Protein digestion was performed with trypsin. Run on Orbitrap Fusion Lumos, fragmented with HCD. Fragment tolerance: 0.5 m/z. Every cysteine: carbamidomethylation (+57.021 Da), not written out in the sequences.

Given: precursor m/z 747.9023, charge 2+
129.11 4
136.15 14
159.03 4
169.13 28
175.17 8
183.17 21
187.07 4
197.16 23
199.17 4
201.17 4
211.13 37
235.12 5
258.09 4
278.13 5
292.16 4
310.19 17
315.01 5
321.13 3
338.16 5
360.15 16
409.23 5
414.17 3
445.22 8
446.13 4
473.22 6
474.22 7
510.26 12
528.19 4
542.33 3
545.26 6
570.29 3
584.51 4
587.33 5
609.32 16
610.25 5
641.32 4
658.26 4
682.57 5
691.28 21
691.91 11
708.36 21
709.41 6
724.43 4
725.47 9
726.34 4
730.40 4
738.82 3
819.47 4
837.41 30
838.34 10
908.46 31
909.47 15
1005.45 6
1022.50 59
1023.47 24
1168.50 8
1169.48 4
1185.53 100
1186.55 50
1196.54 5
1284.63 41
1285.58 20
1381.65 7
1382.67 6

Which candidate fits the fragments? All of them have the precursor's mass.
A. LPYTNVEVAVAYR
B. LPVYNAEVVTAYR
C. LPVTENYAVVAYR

It is B, LPVYNAEVVTAYR.

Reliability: confident, 99%
What each peak is: {"y1": 175.17, "y2": 338.16, "y3": 409.23, "y4": 510.26, "y5": 609.32, "y6": 708.36, "y7": 837.41, "y8": 908.46, "y9": 1022.50, "y10": 1185.53, "y11": 1284.63, "y12": 1381.65, "b2": 211.13, "b3": 310.19, "b4": 473.22, "b5": 587.33, "b6": 658.26, "y2-NH3": 321.13, "y7-H2O": 819.47, "y9-NH3": 1005.45, "y10-NH3": 1168.50, "b3-H2O": 292.16, "b5-NH3": 570.29, "b6-NH3": 641.32, "a2": 183.17, "a4": 445.22, "y12^2 or y6-NH3": 691.28, "immonium Y": 136.15, "y5 M+1": 610.25, "y6 M+1": 709.41, "y7 M+1": 838.34, "y8 M+1": 909.47, "y9 M+1": 1023.47, "y10-NH3 M+1": 1169.48, "y10 M+1": 1186.55, "y11 M+1": 1285.58, "y12 M+1": 1382.67}